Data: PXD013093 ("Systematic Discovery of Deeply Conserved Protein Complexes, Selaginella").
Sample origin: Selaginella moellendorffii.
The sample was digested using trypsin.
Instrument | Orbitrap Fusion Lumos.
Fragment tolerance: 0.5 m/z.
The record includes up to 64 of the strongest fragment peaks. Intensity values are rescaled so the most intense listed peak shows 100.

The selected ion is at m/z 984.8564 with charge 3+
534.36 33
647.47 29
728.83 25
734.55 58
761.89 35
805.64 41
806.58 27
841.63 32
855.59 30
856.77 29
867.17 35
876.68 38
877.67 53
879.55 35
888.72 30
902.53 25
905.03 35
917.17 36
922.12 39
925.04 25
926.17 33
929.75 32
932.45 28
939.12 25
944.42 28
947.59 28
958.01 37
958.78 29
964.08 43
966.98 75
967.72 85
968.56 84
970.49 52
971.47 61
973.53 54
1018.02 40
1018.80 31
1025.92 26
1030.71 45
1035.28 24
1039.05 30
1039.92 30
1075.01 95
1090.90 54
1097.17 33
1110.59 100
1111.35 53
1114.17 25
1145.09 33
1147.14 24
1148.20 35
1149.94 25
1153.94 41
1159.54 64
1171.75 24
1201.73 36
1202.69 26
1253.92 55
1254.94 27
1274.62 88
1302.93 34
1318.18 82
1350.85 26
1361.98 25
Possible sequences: {"LTAFELVHDNIPAVLVADSAAASLQSSGR": "90%"}
PTMs: none
Molecular formula: C129H210N36O43
Theoretical neutral mass: 2951.5352 Da
Precursor error: +4.1 ppm
Intensity explained: 32%
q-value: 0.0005
Fragment annotation:
- y5, 534.36
- y6, 647.47
- y7, 734.55
- y8, 805.64
- y8 M+1, 806.58
- b16^2+, 867.17
- y9, 876.68
- b17^2+, 902.53
- y10, 947.59
- y20^2+, 964.08
- b20^2+, 1039.05
- b21^2+, 1075.01
- y12, 1149.94
- b23^2+, 1153.94
- b11, 1253.92
- b11 M+1, 1254.94
- b25^2+, 1274.62
- b26^2+, 1318.18
- b12, 1350.85